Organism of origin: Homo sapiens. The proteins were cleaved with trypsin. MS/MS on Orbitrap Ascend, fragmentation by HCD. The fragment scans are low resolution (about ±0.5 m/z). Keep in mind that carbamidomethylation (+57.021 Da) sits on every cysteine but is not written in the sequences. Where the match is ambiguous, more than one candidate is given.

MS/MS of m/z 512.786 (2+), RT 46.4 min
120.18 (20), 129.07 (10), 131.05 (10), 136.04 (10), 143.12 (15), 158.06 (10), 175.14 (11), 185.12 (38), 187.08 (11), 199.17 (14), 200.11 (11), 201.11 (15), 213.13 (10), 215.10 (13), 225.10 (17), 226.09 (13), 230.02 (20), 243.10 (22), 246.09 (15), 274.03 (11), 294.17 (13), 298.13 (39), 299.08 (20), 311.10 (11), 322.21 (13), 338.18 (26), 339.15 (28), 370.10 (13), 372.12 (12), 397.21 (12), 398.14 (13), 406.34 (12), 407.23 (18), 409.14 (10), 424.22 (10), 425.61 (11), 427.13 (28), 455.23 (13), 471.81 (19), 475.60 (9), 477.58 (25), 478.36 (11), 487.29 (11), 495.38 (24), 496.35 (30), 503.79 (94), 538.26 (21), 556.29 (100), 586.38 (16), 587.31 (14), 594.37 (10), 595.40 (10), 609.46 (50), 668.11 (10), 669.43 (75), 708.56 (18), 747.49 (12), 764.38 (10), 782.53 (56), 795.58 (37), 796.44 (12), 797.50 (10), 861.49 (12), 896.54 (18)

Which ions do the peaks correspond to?
y4 = 556.29, prec-H2O^2 = 503.79, y5 = 669.43, y6 = 782.53, y2 = 298.13, y1 = 185.12, y3 = 427.13, b3-NH3 = 339.15, b3-H2O = 338.18, b2 = 243.10, y4-H2O = 538.26, y7 = 896.54, b2-H2O = 225.10, a2 = 215.10

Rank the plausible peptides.
#1 QNLIEELR[Label:13C(6)15N(4)]	very strong, 99%

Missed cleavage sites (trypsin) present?
Missed sites: 0.

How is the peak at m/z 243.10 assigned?
Ion b2 is the peak at m/z 243.10: the first 2 residues (QN), charge 1+.